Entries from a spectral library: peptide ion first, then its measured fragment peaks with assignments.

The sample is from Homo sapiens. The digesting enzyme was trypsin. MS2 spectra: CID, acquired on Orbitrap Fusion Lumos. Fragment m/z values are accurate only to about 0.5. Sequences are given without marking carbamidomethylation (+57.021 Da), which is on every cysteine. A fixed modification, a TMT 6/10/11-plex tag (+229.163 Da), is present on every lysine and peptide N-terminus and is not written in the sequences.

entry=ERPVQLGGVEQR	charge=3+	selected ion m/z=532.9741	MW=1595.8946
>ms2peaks
175.04=2(y1) 286.11=5 303.12=28(y2)
304.11=3 333.70=2 379.94=3
411.84=2 420.33=4(b5++) 462.46=2
476.77=4(b6++) 485.05=2 496.77=2
498.07=4(b2-NH3) 500.78=3 505.34=4(b7++)
511.33=4 512.08=3 513.24=2
515.02=4 516.10=4 517.08=2
518.59=4 523.94=4 527.01=9(p-H2O+++)
569.44=6 583.39=21(b9++) 588.14=2(y5)
633.91=9 645.19=9(y6) 646.20=3(y6 M+1)
647.95=100(b10++) 656.34=4 694.26=2(b4-NH3)
697.86=2 711.88=17(b11++) 720.08=12
720.93=11 721.94=5 758.25=4(y7)
822.36=3(b5-NH3)
Confidence in the match: 99%

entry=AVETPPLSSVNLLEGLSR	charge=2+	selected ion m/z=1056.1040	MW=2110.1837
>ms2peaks
372.19=3(a2) 400.19=9(b2) 432.14=6(y4)
501.24=5(a3) 529.20=29(b3) 586.19=7
602.27=7(a4) 630.23=33(b4) 719.31=4
741.37=7(y14++) 901.41=5(y8) 937.42=4(b7)
1024.12=8 1025.63=3 1028.85=5
1032.62=3 1034.08=29 1034.84=38
1037.53=3 1047.06=8(p-H2O++) 1087.42=5(y10)
1174.47=8(y11) 1384.60=13(y13) 1385.56=4(y13 M+1)
1437.66=4(b12) 1463.64=5(y14-H2O) 1464.62=3
1481.68=100(y14) 1482.66=27(y14 M+1) 1550.71=4(b13)
1582.71=28(y15) 1583.73=7(y15 M+1) 1679.78=9(b14)
1711.75=15(y16) 1712.76=4(y16 M+1) 1810.71=9(y17)
1811.69=4(y17 M+1) 1953.81=7 1954.88=3
1956.64=4
Confidence in the match: 99%